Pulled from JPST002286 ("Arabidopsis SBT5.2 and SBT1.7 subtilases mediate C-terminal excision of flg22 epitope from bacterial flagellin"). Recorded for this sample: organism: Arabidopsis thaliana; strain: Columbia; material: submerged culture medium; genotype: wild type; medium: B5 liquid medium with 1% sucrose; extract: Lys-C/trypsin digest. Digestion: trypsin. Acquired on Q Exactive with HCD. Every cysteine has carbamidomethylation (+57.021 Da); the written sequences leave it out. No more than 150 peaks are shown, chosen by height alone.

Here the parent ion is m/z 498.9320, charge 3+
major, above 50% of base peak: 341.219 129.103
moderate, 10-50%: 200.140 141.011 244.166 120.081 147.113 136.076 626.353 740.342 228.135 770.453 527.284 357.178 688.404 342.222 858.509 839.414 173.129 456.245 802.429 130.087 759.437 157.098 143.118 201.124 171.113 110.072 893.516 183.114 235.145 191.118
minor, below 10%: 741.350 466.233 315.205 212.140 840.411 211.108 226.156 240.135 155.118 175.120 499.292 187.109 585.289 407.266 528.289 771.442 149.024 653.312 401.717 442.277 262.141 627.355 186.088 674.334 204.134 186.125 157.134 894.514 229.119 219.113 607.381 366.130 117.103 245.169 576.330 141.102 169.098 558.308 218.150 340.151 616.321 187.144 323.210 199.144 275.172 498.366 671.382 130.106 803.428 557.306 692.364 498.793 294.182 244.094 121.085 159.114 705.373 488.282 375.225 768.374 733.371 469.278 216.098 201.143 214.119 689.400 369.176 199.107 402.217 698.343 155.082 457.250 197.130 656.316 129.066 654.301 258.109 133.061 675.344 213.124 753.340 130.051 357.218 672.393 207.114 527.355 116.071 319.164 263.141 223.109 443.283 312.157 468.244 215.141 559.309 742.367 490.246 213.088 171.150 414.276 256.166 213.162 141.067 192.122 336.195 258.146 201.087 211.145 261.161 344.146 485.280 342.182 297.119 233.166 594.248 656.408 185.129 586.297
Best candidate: VQEVEANVVADPPK, 99%
Elemental formula: C65H107N17O23; Calculated mass: 1493.7726 Da; Error: +1.1 ppm; Bonds covered: 9 of 13; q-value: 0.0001; Protein: Transcriptional regulator SutA RNAP-binding domain-containing protein (PSPTO_0220, Q88B13); Protein positions: 85-98; Precursor neutral mass: 1493.774 Da; Order not shown by the fragments: V1-Q2, A6-V8, A10-D11
Assignments: 129.103 = y1-H2O, 130.087 = y1-NH3, 130.106 = y1-H2O 13C, 147.113 = y1, 171.113 = y3²⁺, 200.140 = a2, 201.143 = a2 13C, 211.108 = b2-NH3, 226.156 = y2-H2O, 228.135 = b2, 244.166 = y2, 245.169 = y2 13C, 323.210 = y3-H2O, 340.151 = b3-NH3, 341.219 = y3, 342.222 = y3 13C, 357.178 = b3, 456.245 = b4, 457.250 = b4 13C, 527.284 = y5, 528.289 = y5 13C, 585.289 = b5, 586.297 = b5 13C, 626.353 = y6, 627.355 = y6 13C, 753.340 = b7-NH3
Probably mixed in: GVVSYDLDK (2+, m/z 498.26): 157.098 = b2, 256.166 = b3, 262.141 = y2, 375.225 = y3, 653.312 = y5, 839.414 = y7